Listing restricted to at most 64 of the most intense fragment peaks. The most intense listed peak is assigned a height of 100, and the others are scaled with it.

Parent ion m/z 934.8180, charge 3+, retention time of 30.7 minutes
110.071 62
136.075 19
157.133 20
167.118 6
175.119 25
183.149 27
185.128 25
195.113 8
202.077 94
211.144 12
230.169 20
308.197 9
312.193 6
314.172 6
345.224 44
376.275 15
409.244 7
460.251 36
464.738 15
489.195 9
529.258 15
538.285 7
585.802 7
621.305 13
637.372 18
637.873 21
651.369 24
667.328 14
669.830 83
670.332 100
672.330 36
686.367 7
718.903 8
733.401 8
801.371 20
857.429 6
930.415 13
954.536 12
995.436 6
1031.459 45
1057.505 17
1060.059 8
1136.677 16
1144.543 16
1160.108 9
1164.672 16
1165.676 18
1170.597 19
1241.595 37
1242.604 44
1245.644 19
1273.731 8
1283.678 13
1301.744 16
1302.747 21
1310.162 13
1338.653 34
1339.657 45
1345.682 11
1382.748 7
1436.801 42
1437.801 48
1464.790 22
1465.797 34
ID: IAEGNSILRPIHYPPITEEPDDAVR, confident
PTMs: none
Calculated monoisotopic mass: 2801.4348 Da
Intensity explained: 72%
Bonds covered: 15 of 24
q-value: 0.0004
Measured neutral mass: 2801.432 Da
Order not shown by the fragments: I1-A2, G4-R9, P10-I11, P20-D21, A23-V24
Peak identities: 175.119 (y1), 345.224 (y3), 460.251 (y4), 672.330 (y6), 801.371 (y7), 930.415 (y8), 1031.459 (y9), 1144.543 (y10), 1241.595 (y11), 621.305 (y11++), 1338.653 (y12), 669.830 (y12++), 185.128 (b2), 314.172 (b3), 954.536 (b9), 1164.672 (b11), 651.369 (b12++), 1464.790 (b13), 167.118 (b2-H2O), 157.133 (a2), 1136.677 (a11), 1436.801 (a13), 183.149 (int(PI-CO)), 195.113 (int(PP)), 211.144 (int(PI)), 308.197 (int(PPI)), 312.193 (int(PIT)), 409.244 (int(PPIT)), 538.285 (int(PPITE)), 667.328 (int(PPITEE)), 110.071 (H immonium), 136.075 (Y immonium), 670.332 (y12++ M+1), 1165.676 (b11 M+1), 1242.604 (y11 M+1), 1339.657 (y12 M+1), 1437.801 (a13 M+1), 1465.797 (b13 M+1)

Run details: Derived from Chryseobacterium sp. P567. Enzymatic digestion was performed using trypsin. Data were collected with HCD fragmentation on Orbitrap Exploris 480.